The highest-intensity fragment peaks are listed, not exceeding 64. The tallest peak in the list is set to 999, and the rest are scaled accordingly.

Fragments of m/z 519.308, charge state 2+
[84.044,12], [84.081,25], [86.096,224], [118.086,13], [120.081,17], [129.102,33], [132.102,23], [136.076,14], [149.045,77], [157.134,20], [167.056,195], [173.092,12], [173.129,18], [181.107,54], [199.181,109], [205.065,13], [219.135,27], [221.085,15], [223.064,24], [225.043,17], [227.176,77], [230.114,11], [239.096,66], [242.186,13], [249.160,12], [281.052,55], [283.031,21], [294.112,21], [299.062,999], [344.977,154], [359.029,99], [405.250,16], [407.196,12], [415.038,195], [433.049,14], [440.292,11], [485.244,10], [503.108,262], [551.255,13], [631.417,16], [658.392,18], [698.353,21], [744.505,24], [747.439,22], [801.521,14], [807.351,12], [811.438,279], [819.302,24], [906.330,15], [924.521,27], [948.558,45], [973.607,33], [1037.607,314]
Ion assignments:
294.112 y_3+
407.196 y_4+
698.353 y_6+
811.438 y_7+
924.521 y_8+
227.176 b_2+
631.417 b_5+
744.505 b_6+
801.521 b_7+
948.558 b_8+
173.092 y_2-CH4SO+
230.114 y_3-CH4SO+
747.439 y_7-CH4SO+
199.181 a_2+
1037.607 precursor+
405.250 internal LKY
84.081 imm(K-NH3)
86.096 imm(L/I)
136.076 imm(Y)
Top hit: IILKYIGM(ox)A
Est. probability: 98%
Calculated monoisotopic mass: 1036.5991 Da | Cleavages seen: 7 of 8 | Source protein: ADP-ribosylation factor-like protein 6-interacting protein 1 (ARL6IP1, Q15041) | Protein positions: 179-187 | Organism: Homo sapiens | Residues whose order the peaks leave open: K4-Y5

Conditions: The sample analysed here came from Homo sapiens. The peptides were analyzed without enzymatic digestion. For these measurements the instrument was Orbitrap Fusion.